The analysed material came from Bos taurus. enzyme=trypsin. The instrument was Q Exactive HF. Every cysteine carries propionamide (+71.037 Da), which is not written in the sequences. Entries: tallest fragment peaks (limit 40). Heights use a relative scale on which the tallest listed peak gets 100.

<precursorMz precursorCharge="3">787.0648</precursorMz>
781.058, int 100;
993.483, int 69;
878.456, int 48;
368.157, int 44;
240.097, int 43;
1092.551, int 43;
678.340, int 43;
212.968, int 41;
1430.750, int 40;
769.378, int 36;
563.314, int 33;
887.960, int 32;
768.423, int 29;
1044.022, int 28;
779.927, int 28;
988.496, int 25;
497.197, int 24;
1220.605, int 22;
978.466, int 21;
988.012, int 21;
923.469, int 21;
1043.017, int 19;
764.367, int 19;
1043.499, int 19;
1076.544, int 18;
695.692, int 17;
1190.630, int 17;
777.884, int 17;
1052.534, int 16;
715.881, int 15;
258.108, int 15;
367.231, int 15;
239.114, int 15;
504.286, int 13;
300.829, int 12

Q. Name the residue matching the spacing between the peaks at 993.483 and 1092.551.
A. The gap amounts to 99.068; the matching residue is valine (V) at residue mass 99.068.

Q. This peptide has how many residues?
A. The peptide is 21 residues long.

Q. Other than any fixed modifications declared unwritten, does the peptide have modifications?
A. The answer is no.

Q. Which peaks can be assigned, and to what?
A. y5 at 563.314, y6 +D at 678.340, y8 +SI at 878.456, y9 +D at 993.483, y10 +V at 1092.551, y11 +Q at 1220.605, y13 +PL at 1430.750, y13++ at 715.881, y14++ +K at 779.927, y16++ +SE at 887.960, y17++ +A at 923.469, y18++ +E at 988.012, y19-H2O++ at 1043.017, b2-H2O at 239.114, b2-NH3 at 240.097, b3-NH3 at 368.157, b4-NH3 at 497.197, precursor-H2O+++ at 781.058, internal QE at 258.108

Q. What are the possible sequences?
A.
#1 QQQEASEKPLQVDSIDSSITR (99%)